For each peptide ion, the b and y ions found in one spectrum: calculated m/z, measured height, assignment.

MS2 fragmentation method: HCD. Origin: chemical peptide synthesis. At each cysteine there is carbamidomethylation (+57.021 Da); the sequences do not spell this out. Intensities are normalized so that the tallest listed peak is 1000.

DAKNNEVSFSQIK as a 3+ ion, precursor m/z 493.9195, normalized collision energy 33
147.113, 68 <y1+>
187.071, 67 <b2+>
260.197, 109 <y2+>
272.130, 9 <b5++>
311.682, 12 <y5++>
315.166, 40 <b3+>
336.651, 118 <b6++>
388.255, 42 <y3+>
429.209, 49 <b4+>
475.287, 339 <y4+>
543.252, 240 <b5+>
622.356, 235 <y5+>
647.344, 12 <y11++>
672.295, 550 <b6+>
709.388, 1000 <y6+>
771.363, 29 <b7+>
808.456, 152 <y7+>

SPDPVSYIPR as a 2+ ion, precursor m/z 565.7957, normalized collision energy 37
175.119, 69 <y1+>
185.092, 312 <b2+>
272.172, 176 <y2+>
300.119, 262 <b3+>
367.713, 3 <y6++>
385.256, 67 <y3+>
397.172, 24 <b4+>
416.240, 109 <y7++>
496.240, 10 <b5+>
522.280, 8 <y9++>
548.319, 137 <y4+>
635.351, 673 <y5+>
734.420, 242 <y6+>
831.472, 1000 <y7+>
946.499, 167 <y8+>
956.472, 13 <b9+>
1043.552, 5 <y9+>

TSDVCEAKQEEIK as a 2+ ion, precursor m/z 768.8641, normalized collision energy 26
147.113, 421 <y1+>
260.197, 488 <y2+>
304.114, 281 <b3+>
567.777, 232 <y9++>
617.311, 1000 <y10++>
639.269, 190 <b11++>
674.824, 461 <y11++>
974.515, 306 <y8+>
1134.546, 471 <y9+>
1277.531, 512 <b11+>
1390.615, 233 <b12+>

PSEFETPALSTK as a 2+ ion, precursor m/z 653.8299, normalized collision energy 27
147.113, 131 <y1+>
185.092, 815 <b2+>
248.160, 172 <y2+>
314.135, 867 <b3+>
335.193, 420 <y3+>
448.277, 129 <y4+>
461.203, 399 <b4+>
519.314, 46 <y5+>
590.246, 331 <b5+>
605.304, 34 <y11++>
616.366, 1000 <y6+>
691.293, 233 <b6+>
717.414, 775 <y7+>
846.457, 751 <y8+>
859.383, 91 <b8+>
972.467, 91 <b9+>
993.525, 855 <y9+>
1059.499, 36 <b10+>
1122.568, 647 <y10+>
1209.600, 768 <y11+>

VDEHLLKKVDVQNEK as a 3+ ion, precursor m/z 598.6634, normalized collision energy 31
147.113, 663 <y1+>
215.103, 328 <b2+>
276.155, 59 <y2+>
344.145, 38 <b3+>
390.198, 140 <y3+>
480.261, 332 <y8++>
481.204, 224 <b4+>
482.285, 500 <b8++>
518.257, 161 <y4+>
531.819, 423 <b9++>
544.309, 186 <y9++>
589.332, 287 <b10++>
594.288, 341 <b5+>
600.851, 242 <y10++>
617.325, 316 <y5+>
638.867, 94 <b11++>
657.393, 357 <y11++>
702.896, 69 <b12++>
707.372, 231 <b6+>
725.922, 410 <y12++>
732.352, 1000 <y6+>
790.444, 229 <y13++>
824.439, 129 <b14++>
831.421, 561 <y7+>
835.467, 102 <b7+>
847.957, 682 <y14++>
959.516, 157 <y8+>
1087.611, 40 <y9+>

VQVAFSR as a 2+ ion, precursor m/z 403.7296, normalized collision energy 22
175.119, 10 <y1+>
228.134, 468 <b2+>
240.632, 10 <y4++>
262.151, 33 <y2+>
290.166, 2 <y5++>
327.203, 70 <b3+>
354.195, 59 <y6++>
398.240, 14 <b4+>
409.219, 67 <y3+>
480.257, 319 <y4+>
545.308, 1 <b5+>
579.325, 1000 <y5+>
707.383, 82 <y6+>

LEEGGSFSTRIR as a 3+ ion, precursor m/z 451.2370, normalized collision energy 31
175.119, 84 <y1+>
243.134, 136 <b2+>
288.203, 12 <y2+>
316.696, 12 <y5++>
372.177, 7 <b3+>
390.230, 25 <y6++>
433.746, 27 <y7++>
462.257, 50 <y8++>
490.767, 382 <y9++>
555.289, 1000 <y10++>
619.810, 502 <y11++>